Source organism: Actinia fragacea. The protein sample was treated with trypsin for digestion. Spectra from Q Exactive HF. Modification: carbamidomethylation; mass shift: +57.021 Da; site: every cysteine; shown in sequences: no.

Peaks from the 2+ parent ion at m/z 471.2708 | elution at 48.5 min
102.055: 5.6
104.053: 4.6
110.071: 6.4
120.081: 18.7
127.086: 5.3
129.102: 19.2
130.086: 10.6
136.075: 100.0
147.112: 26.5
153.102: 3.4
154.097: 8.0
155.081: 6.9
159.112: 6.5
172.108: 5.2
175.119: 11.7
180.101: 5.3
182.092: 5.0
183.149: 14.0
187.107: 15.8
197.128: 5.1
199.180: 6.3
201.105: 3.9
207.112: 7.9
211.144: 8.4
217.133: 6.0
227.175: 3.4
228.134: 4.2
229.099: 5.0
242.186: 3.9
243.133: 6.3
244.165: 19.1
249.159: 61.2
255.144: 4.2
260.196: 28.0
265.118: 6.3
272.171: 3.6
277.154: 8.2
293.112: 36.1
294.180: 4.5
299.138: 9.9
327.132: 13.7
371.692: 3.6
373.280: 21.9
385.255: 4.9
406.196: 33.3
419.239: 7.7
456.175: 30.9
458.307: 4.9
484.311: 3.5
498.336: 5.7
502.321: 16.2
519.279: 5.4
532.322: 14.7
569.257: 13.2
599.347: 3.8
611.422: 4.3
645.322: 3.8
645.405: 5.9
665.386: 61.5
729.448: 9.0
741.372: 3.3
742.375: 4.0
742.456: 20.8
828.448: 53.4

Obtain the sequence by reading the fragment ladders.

Converting the precursor at m/z 471.2708 (2+) to neutral mass gives 940.527 Da.

y series read C-terminus first; origin at water plus a proton (19.018):
y1 147.112: +128.094 = K
y2 260.196: +113.084 = L/I
y3 373.280: +113.084 = L/I
y4 502.321: +129.041 = E
y5 665.386: +163.065 = Y
y6 828.448: +163.062 = Y
Remainder from the last y ion to MH+: 113.09 = L/I

The b ladder begins at 1.007 (a proton) and is read from the N-terminus:
b2 277.154: +276.147 = perhaps L/I + Y (order unknown)
b4 569.257: +292.103 = perhaps E + Y (order unknown)
Subtract the last b ion from the whole peptide (MH+, less water): 354.27 = unidentified residues

The matched sequence, IYYELLK, has a theoretical mass of 940.527 Da. The mass differences alone cannot distinguish L from I.

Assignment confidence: 98%
Peak assignments:
- 147.112: y1
- 260.196: y2
- 373.280: y3
- 502.321: y4
- 665.386: y5
- 828.448: y6
- 277.154: b2
- 569.257: b4
- 129.102: y1-H2O
- 130.086: y1-NH3
- 242.186: y2-H2O
- 484.311: y4-H2O
- 249.159: a2
- 199.180: int LL-CO
- 227.175: int LL
- 243.133: int EL
- 265.118: int YE-CO
- 293.112: int YE
- 299.138: int YY-CO
- 327.132: int YY
- 406.196: int YEL
- 456.175: int YYE
- 519.279: int YELL
- 102.055: imm(E)
- 136.075: imm(Y)